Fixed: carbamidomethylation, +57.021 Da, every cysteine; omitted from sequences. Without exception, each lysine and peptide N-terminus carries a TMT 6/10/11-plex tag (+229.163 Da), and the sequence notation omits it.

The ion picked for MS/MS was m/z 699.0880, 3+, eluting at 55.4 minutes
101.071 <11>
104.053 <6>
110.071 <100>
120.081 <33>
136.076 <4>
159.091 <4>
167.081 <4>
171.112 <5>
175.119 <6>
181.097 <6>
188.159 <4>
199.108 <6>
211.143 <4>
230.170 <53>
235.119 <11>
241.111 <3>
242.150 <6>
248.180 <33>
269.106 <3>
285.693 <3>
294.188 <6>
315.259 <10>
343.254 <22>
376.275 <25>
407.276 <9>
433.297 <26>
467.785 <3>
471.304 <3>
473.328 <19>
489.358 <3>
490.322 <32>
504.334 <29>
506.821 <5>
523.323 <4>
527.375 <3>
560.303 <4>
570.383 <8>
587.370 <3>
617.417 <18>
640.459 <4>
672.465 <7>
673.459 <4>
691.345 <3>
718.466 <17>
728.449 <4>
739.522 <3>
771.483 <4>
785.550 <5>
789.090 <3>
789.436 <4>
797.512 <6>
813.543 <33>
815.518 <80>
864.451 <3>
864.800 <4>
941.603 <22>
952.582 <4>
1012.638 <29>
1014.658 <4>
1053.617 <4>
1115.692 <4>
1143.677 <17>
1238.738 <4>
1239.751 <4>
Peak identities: 376.275 y1 | 433.297 y2 | 504.334 y3 | 617.417 y4 | 718.466 y5 | 815.518 y6 | 952.582 y7 | 343.254 b1 | 490.322 b2 | 587.370 b3 | 813.543 b5 | 941.603 b6 | 1012.638 b7 | 1143.677 b8 | 797.512 y6-H2O | 467.785 y7-H2O++ | 315.259 a1 | 785.550 a5 | 171.112 internal-PT-CO | 181.097 internal-PT-H2O | 199.108 internal-PT | 211.143 internal-PL | 235.119 internal-HP | 241.111 internal-MH-CO | 242.150 internal-IQ | 269.106 internal-MH | 523.323 internal-PLIQA | 101.071 imm Q | 104.053 imm M | 110.071 imm H | 120.081 imm F | 230.170 cleaved tag
Potential peptides:
1) LFPLIQAMHPTLAGK [firm, 99%]
Mods: only the fixed ones | Calculated monoisotopic mass: 2094.2429 Da | Matched intensity: 78% | Measured neutral mass: 2094.242 Da

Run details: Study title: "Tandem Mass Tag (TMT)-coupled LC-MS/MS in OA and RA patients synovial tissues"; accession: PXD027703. This one is from Homo sapiens. The sample: run type: fraction series; material: synovial tissue; mixed groups: rheumatoid arthritis pools and osteoarthritis pools; extract: high pH reversed-phase peptide fraction. Digestion protease: trypsin. Acquired on Q Exactive with HCD.